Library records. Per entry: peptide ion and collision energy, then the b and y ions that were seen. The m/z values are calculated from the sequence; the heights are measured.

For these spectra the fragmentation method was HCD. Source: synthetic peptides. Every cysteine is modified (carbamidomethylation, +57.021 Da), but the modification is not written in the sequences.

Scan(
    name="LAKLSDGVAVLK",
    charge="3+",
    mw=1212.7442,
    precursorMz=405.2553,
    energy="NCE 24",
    mzs=[430.302, 550.837, 685.388, 515.319, 260.197, 901.535, 788.451, 147.113, 359.265, 586.392, 784.456, 215.655, 185.128, 701.419, 529.371, 855.493, 314.687, 313.223, 343.198, 954.562, 628.366, 428.250, 513.340, 426.307, 265.189, 392.732],
    intensities=[100.0, 86.4, 45.0, 35.4, 34.0, 32.6, 20.4, 19.9, 17.9, 17.1, 9.0, 8.9, 8.8, 8.0, 7.0, 6.3, 6.1, 6.0, 5.1, 4.7, 4.5, 3.5, 3.5, 1.7, 1.6, 1.0],
    annotation=["y4", "y11++", "b7", "y10++", "y2", "y9", "y8", "y1", "y3", "y6", "b8", "y4++", "b2", "y7", "y5", "b9", "b6++", "b3", "b7++", "b10", "b6", "b9++", "b5", "b4", "y5++", "b8++"]
)

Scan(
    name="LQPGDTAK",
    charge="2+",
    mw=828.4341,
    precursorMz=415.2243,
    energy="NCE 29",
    mzs=[588.299, 242.150, 294.653, 319.198, 147.113, 491.246, 434.225, 218.150],
    intensities=[100.0, 23.7, 8.1, 7.2, 3.6, 1.9, 1.8, 1.3],
    annotation=["y6", "b2", "y6++", "y3", "y1", "y5", "y4", "y2"]
)

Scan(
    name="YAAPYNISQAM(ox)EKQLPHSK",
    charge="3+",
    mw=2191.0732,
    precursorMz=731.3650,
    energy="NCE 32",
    mzs=[235.108, 943.975, 468.257, 813.917, 700.354, 895.449, 306.145, 979.494, 1399.700, 147.113, 709.399, 234.145, 756.896, 656.838, 581.341],
    intensities=[100.0, 46.5, 40.3, 36.7, 28.1, 25.9, 20.5, 17.7, 8.7, 7.9, 6.3, 6.3, 5.9, 4.8, 4.7],
    annotation=["b2", "y16++", "y4", "y14++", "y12++", "y15++", "b3", "y17++", "y12", "y1", "y6", "y2", "y13++", "y11++", "y5"]
)

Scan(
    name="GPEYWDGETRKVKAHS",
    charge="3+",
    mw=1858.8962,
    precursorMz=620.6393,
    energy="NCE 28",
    mzs=[707.365, 788.897, 853.418, 614.326, 284.124, 155.081, 556.812, 243.109, 447.187, 463.780, 314.146, 106.050],
    intensities=[100.0, 98.6, 75.2, 53.6, 46.6, 39.0, 33.0, 23.1, 13.1, 9.8, 7.9, 7.7],
    annotation=["y12++", "y13++", "y14++", "y11++", "b3", "b2", "y10++", "y2", "b4", "y8++", "y3", "y1"]
)

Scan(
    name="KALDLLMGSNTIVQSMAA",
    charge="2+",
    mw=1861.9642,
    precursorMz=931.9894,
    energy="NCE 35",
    mzs=[572.805, 654.419, 161.092, 1144.603, 541.334, 785.459, 1257.687, 428.250, 292.133, 313.223, 1356.755, 1043.555, 929.512, 629.347, 507.223, 842.480, 379.165, 200.139, 522.281, 678.881],
    intensities=[100.0, 56.7, 50.0, 46.0, 42.6, 42.2, 40.1, 34.1, 19.3, 17.7, 16.7, 15.4, 13.3, 12.7, 12.2, 11.8, 10.9, 8.2, 6.3, 6.1],
    annotation=["b11++", "b6", "y2", "b11", "b5", "b7", "b12", "b4", "y3", "b3", "b13", "b10", "b9", "b12++", "y5", "b8", "y4", "b2", "b10++", "b13++"]
)

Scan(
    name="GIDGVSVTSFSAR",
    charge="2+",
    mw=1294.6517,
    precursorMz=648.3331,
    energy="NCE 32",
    mzs=[854.437, 668.336, 767.405, 171.113, 1125.553, 1010.527, 567.289, 343.161, 286.140, 953.505, 175.119, 480.257, 333.188, 442.230, 246.156, 529.262, 628.330, 729.378, 334.672, 477.256],
    intensities=[100.0, 40.6, 20.1, 20.0, 17.7, 13.1, 12.6, 11.1, 10.2, 6.8, 5.7, 5.4, 4.3, 3.8, 2.1, 1.4, 0.2, 0.2, 0.1, 0.1],
    annotation=["y8", "y6", "y7", "b2", "y11", "y10", "y5", "b4", "b3", "y9", "y1", "y4", "y3", "b5", "y2", "b6", "b7", "b8", "y6++", "y9++"]
)

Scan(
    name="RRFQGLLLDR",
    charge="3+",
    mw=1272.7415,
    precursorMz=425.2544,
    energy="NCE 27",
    mzs=[550.322, 175.119, 516.314, 403.230, 559.327, 436.267, 492.809, 686.420, 379.725, 460.278, 157.108, 290.146, 323.183, 258.661, 294.672, 961.547, 814.478, 481.277],
    intensities=[100.0, 45.5, 24.6, 20.9, 18.4, 13.9, 13.4, 8.1, 4.7, 4.0, 3.6, 3.6, 2.7, 2.6, 2.0, 1.9, 1.1, 1.0],
    annotation=["b9++", "y1", "y4", "y3", "y9++", "b7++", "b8++", "y6", "b6++", "b3", "b2++", "y2", "b5++", "y4++", "b4++", "y8", "y7", "y8++"]
)

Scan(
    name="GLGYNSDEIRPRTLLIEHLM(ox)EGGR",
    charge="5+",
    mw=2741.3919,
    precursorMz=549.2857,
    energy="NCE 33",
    mzs=[171.113, 565.240, 418.204, 289.162, 678.324, 339.666, 408.195, 228.134, 175.119, 636.360, 784.741, 746.727, 546.631, 472.716, 585.800],
    intensities=[100.0, 86.0, 54.7, 38.5, 37.6, 29.6, 27.6, 25.0, 19.9, 18.2, 18.0, 12.6, 8.6, 6.1, 5.9],
    annotation=["b2", "y5", "y4", "y3", "y6", "y6++", "y7++", "b3", "y1", "y16+++", "y20+++", "y19+++", "y14+++", "y8++", "y10++"]
)

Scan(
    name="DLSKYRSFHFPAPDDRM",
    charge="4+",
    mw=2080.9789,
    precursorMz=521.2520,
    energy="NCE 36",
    mzs=[567.788, 633.266, 641.322, 317.137, 421.186, 801.356, 536.213, 401.182, 306.159, 704.303, 229.118, 427.884, 378.861, 483.914, 725.367, 460.235, 618.630, 150.058, 474.716, 689.849, 1134.569, 997.510, 352.655, 499.259, 948.424, 819.878, 850.442, 589.619],
    intensities=[100.0, 95.8, 65.5, 43.9, 41.2, 22.7, 18.6, 14.6, 13.4, 12.0, 7.9, 6.0, 5.4, 5.0, 4.8, 4.6, 4.0, 3.5, 2.6, 2.5, 1.7, 1.6, 1.3, 1.0, 0.5, 0.5, 0.4, 0.4],
    annotation=["b9++", "y5", "b10++", "y5++", "y3", "y7", "y4", "y7++", "y2", "y6", "b2", "b10+++", "b9+++", "b12+++", "b12++", "b11+++", "y15+++", "y1", "y8++", "b11++", "b9", "b8", "y6++", "b8++", "y8", "y13++", "b7", "y14+++"]
)

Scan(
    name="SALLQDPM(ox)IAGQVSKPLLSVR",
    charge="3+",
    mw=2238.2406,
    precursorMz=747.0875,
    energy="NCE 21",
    mzs=[928.009, 863.980, 806.466, 272.160, 984.551, 385.245, 513.303, 628.330, 1041.093, 159.076, 684.440, 627.880, 592.362, 899.567, 757.940, 1056.539, 499.821],
    intensities=[100.0, 71.2, 56.0, 52.1, 41.8, 31.9, 11.3, 11.2, 6.7, 5.7, 5.1, 3.4, 2.8, 1.8, 1.7, 1.0, 0.7],
    annotation=["y17++", "y16++", "y15++", "b3", "y18++", "b4", "b5", "b6", "y19++", "b2", "y6", "y12++", "y11++", "y8", "y14++", "b10", "y9++"]
)

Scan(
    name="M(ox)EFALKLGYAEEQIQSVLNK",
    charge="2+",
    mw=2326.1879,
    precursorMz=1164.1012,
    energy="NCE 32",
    mzs=[495.191, 424.154, 1478.749, 261.156, 374.240, 277.085, 849.454, 560.340, 688.399, 1058.584, 1591.833, 763.863, 608.275, 1258.664, 1719.928, 473.308],
    intensities=[100.0, 75.0, 73.7, 73.3, 63.5, 52.1, 41.3, 39.5, 39.3, 38.6, 38.6, 37.5, 35.9, 31.1, 27.0, 24.0],
    annotation=["b4", "b3", "y13", "y2", "y3", "b2", "b7", "y5", "y6", "y9", "y14", "b13++", "b5", "y11", "y15", "y4"]
)

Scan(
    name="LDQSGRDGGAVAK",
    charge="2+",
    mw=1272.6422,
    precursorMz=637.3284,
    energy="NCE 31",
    mzs=[523.273, 218.150, 1056.507, 1127.544, 147.113, 580.786, 502.298, 957.438, 772.358],
    intensities=[100.0, 96.2, 79.7, 76.7, 69.8, 62.3, 50.4, 49.3, 45.9],
    annotation=["y11++", "y2", "b11", "b12", "y1", "y12++", "y6", "b10", "b7"]
)